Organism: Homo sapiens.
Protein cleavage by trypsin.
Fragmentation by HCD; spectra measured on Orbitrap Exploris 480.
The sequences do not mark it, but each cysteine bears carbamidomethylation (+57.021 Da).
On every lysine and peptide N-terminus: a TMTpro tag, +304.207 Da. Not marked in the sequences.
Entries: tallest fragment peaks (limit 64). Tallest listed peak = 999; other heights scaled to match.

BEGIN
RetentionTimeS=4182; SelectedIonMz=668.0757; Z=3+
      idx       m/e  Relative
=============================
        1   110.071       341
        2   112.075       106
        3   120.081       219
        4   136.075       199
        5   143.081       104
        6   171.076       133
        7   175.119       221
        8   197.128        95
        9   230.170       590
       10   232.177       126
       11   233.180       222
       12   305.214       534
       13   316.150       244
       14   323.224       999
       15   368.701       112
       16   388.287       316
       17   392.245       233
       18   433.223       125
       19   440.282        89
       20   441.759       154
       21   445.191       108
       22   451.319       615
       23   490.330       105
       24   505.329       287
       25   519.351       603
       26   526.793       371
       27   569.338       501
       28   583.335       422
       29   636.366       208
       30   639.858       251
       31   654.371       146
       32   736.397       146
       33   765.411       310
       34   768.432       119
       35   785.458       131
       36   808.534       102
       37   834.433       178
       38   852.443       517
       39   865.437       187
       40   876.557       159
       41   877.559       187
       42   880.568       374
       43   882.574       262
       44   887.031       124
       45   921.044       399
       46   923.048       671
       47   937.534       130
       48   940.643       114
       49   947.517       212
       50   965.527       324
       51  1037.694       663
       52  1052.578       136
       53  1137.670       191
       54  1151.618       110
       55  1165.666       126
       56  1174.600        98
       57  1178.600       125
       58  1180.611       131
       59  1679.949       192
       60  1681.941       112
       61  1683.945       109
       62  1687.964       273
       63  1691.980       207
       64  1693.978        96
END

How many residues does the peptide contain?
Peptide length = 10 residues.

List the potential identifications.
SLMESLPGKK
Probability correct: 0.99

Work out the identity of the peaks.
305.214 [intact tag] | 392.245 [b1] | 451.319 [y1] | 505.329 [b2] | 519.351 [y4^2] | 636.366 [b3] | 765.411 [b4] | 834.433 [b5-H2O] | 852.443 [b5] | 937.534 [a6] | 940.643 [y3] | 947.517 [b6-H2O] | 965.527 [b6] | 1037.694 [y4]